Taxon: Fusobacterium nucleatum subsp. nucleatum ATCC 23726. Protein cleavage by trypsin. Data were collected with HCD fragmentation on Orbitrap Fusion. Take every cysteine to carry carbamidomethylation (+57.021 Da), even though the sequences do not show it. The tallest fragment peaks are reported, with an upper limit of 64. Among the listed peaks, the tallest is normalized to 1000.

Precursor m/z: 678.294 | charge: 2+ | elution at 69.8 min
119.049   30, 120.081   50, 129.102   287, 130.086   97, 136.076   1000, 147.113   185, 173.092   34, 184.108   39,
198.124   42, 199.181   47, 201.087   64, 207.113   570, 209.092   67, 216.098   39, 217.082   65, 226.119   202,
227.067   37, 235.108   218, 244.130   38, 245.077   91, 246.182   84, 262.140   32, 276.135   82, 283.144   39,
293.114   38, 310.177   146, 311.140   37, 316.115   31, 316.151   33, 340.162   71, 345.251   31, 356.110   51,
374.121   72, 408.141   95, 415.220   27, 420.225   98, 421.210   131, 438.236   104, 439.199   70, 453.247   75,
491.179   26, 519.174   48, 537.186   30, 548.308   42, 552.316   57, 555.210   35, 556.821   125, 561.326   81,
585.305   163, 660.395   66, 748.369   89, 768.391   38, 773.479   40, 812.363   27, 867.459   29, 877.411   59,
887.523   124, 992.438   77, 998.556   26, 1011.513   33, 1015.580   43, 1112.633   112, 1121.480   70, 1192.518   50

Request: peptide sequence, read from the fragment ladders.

Precursor (2+) at m/z 678.294: neutral mass 1354.573 Da.

y-ion series, C-terminus onward, starting at 19.018 (water plus a proton):
y1 147.113: +128.095 = K
y2 310.177: +163.064 = Y
y3 438.236: +128.059 = Q
y4 585.305: +147.069 = F
y5 748.369: +163.064 = Y
y6 877.411: +129.042 = E
y7 992.438: +115.027 = D
y8 1121.480: +129.042 = E
y9 1192.518: +71.038 = A
The whole peptide (MH+) lies 163.06 above the last y ion, matching Y

Matched peptide: YAEDEYFQYK. Calculated mass: 1354.572 Da.

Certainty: high, 99%
Peak labels: 120.081 [immonium F]; 129.102 [y1-18]; 130.086 [y1-17]; 136.076 [immonium Y]; 147.113 [y1]; 173.092 [int AE-28]; 201.087 [int AE]; 207.113 [a2]; 217.082 [int ED-28]; 227.067 [int ED-18]; 235.108 [b2]; 245.077 [int ED]; 276.135 [int FQ]; 283.144 [int YF-28]; 293.114 [int EY]; 310.177 [y2]; 311.140 [int YF]; 316.115 [int AED]; 356.110 [int EDE-18]; 374.121 [int EDE]; 408.141 [int DEY]; 420.225 [y3-18]; 421.210 [y3-17]; 438.236 [y3]; 439.199 [int YFQ]; 537.186 [int EDEY]; 555.210 [int DEYF]; 585.305 [y4]; 748.369 [y5]; 877.411 [y6]; 992.438 [y7]; 1121.480 [y8]; 1192.518 [y9]
Further peaks fit a co-eluting peptide: DKPQNLVSEVVK, 2+, precursor 678.38. Ions: 244.130 [b2]; 246.182 [y2]; 345.251 [y3]; 561.326 [y5]; 660.395 [y6]; 773.479 [y7]; 887.523 [y8]; 1011.513 [b9]; 1015.580 [y9]; 1112.633 [y10]